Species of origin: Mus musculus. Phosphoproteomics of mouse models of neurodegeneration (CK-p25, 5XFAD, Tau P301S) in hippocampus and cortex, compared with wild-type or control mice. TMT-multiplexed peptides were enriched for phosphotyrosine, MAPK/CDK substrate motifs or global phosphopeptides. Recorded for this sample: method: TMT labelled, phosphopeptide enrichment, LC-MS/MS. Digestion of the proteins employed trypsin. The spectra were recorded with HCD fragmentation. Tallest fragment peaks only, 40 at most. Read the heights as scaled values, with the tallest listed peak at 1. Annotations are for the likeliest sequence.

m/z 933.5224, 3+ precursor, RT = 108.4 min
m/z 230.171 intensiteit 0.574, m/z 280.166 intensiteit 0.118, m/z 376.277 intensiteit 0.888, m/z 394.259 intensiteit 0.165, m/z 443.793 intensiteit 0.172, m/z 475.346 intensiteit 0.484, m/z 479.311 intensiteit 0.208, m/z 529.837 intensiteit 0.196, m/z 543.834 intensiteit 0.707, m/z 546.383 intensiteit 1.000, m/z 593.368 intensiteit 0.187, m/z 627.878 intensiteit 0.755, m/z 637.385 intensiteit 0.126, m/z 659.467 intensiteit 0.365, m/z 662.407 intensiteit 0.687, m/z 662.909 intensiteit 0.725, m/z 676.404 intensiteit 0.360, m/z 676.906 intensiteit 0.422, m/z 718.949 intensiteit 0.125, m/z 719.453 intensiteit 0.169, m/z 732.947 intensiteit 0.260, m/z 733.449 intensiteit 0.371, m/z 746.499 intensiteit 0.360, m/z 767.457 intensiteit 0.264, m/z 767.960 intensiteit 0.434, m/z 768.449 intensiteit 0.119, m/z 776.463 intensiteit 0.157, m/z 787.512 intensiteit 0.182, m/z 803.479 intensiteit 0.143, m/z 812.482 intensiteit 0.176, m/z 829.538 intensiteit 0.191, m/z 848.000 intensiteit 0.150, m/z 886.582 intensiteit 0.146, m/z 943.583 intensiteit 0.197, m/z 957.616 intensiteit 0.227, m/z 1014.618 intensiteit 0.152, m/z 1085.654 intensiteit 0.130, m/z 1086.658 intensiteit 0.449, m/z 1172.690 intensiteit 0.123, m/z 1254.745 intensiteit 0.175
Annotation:
y1 +K(+229.16): 376.28
y2 +V: 475.35
y3 +A: 546.38
y4 +I: 659.47
y5 +S: 746.50
b3 +(+229.16)-AK(+229.16)E: 787.51
b3(2+): 394.26
b4 +V: 886.58
b4(2+): 443.79
b5 +A: 957.62
b5(2+): 479.31
b6 +E: 1086.66
b6(2+): 543.83
b7(2+) +V: 593.37
y6-CH4SO: 829.54
y7-CH4SO: 943.58
y8-CH4SO: 1014.62
y9-CH4SO: 1085.65
y10-CH4SO: 1172.69
b8-H3PO4: 1254.75
b8-H3PO4(2+): 627.88
b9-H3PO4(2+): 676.40
b10-H3PO4(2+): 732.95
b11-H3PO4(2+): 776.46
cleaved tag: 230.17
b9-H3PO4(2+) isotope: 676.91
b10-H3PO4(2+) isotope: 733.45
Best match: (+229.16)-AK(+229.16)EVAEVS(+79.97)PLSAANM(+15.99)SIAVK(+229.16), very high
Formula: C111[13C]12H212N26[15N]3O39PS
Theoretical neutral mass: 2797.5269 Da
Mass error: +6.6 ppm
Protein match: Voltage-dependent P/Q-type calcium channel subunit alpha-1A (Cacna1a, P97445)
Taxon: Mus musculus
Observed mass: 2797.545 Da
Order not shown by the fragments: A1-E3, S8-M15